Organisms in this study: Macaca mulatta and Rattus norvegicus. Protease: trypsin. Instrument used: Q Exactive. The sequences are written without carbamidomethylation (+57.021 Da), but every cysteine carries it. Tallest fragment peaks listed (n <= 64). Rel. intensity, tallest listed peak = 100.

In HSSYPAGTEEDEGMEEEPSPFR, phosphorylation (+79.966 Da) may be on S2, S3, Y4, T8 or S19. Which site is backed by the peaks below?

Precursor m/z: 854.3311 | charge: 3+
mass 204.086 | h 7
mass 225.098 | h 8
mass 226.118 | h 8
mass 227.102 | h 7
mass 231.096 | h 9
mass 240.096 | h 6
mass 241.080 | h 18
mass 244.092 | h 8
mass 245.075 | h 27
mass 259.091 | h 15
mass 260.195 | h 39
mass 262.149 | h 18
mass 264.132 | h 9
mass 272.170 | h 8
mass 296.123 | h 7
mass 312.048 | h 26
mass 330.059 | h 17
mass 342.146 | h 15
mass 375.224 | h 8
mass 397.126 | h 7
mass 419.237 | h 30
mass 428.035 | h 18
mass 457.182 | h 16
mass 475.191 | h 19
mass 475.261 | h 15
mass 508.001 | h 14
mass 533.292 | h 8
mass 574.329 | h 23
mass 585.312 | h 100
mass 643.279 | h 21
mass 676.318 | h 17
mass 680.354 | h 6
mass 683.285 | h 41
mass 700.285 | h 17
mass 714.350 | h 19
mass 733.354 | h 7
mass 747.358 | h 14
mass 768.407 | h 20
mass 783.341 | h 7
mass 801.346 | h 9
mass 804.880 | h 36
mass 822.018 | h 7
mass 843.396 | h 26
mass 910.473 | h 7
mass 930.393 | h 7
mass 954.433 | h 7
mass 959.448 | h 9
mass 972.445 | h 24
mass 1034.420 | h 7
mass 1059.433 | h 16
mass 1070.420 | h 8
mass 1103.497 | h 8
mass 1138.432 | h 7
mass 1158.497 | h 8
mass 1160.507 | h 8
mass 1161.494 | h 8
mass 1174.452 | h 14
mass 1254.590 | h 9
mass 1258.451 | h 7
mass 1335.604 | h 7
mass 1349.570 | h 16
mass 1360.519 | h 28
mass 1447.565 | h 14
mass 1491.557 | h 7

The modified site is S19, giving HSSYPAGTEEDEGMEEEPS(+79.97)PFR. Placement on S19 fits y5 at 683.285, b10 at 1059.433 and b13 at 1360.519; placement on T8 does not. When tested against b6 at 643.279, y5 at 683.285 and b13 at 1360.519, the placement at S19 holds and the placement at Y4 does not. It is S19, and not S3, that fits b6 at 643.279, y5 at 683.285 and b13 at 1360.519.

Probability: 99%
Marked peaks: 419.237 [y3], 683.285 [y5], 342.146 [y5^2], 1070.420 [y8], 225.098 [b2], 475.191 [b4], 643.279 [b6], 801.346 [b8], 930.393 [b9], 1059.433 [b10], 1174.452 [b11], 1360.519 [b13], 1491.557 [b14], 585.312 [y5-98], 714.350 [y6-98], 843.396 [y7-98], 457.182 [b4-18], 783.341 [b8-18], 226.118 [int PAG], 227.102 [int EP], 231.096 [int TE], 241.080 [int EE-18], 245.075 [int ED], 259.091 [int EE]